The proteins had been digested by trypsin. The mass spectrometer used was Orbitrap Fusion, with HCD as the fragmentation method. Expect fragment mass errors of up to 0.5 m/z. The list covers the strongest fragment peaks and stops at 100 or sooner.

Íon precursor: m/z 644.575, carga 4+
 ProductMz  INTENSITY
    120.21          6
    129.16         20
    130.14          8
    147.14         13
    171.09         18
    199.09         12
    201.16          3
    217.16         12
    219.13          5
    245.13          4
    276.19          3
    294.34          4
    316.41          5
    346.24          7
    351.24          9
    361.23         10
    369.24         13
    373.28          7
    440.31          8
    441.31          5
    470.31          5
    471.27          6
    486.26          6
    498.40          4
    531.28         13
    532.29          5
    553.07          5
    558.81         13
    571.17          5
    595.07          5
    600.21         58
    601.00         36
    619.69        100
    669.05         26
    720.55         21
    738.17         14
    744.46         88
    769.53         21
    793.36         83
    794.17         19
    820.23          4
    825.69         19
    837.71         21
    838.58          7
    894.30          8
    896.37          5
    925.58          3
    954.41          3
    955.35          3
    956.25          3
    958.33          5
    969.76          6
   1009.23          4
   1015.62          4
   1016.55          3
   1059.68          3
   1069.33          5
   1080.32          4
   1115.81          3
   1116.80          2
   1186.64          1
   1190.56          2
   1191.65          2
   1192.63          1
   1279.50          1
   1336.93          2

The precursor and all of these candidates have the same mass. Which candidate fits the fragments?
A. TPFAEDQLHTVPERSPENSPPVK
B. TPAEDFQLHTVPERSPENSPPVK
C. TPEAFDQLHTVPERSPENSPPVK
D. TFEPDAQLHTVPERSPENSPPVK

(A)

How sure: almost certain, 98%
Fragment assignments: 120.21 is immonium F, 129.16 is y1-H2O, 147.14 is y1, 171.09 is a2, 199.09 is b2, 346.24 is b3, 440.31 is y4, 558.81 is y15(3+), 669.05 is y12(2+) or b12(2+), 720.55 is y19(3+), 738.17 is y20-H2O(3+), 744.46 is y20(3+), 793.36 is y21(3+), 825.69 is y22(3+), 837.71 is y15(2+), 894.30 is y16(2+), 954.41 is y9, 955.35 is y9 isotope, 958.33 is y17(2+), 1015.62 is y18(2+), 1059.68 is b19-H2O(2+), 1080.32 is y19(2+), 1115.81 is y20(2+)